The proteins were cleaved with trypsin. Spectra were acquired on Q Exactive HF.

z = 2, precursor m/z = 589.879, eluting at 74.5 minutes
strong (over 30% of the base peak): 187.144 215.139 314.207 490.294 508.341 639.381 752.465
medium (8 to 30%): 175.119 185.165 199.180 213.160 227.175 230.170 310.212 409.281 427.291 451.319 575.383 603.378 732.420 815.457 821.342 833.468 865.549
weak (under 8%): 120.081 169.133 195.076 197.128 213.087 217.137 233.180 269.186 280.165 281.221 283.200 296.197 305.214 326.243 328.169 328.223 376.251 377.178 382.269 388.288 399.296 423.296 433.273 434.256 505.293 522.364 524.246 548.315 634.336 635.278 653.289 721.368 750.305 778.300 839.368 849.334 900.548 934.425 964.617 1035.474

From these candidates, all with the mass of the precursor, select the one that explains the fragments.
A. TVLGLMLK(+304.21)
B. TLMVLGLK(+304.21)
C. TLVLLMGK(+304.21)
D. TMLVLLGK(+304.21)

C, that is, TLVLLMGK(+304.21).

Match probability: 99%
Assigned peaks:
185.165,int(LV-CO)
187.144,a2
197.128,b2-H2O
199.180,int(LL-CO)
213.160,int(LV)
215.139,b2
227.175,int(LL)
296.197,b3-H2O
305.214,tag ion
314.207,b3
326.243,int(LVL)
399.296,a4
409.281,b4-H2O
427.291,b4
451.319,y1
508.341,y2
522.364,b5-H2O
639.381,y3
752.465,y4
865.549,y5
964.617,y6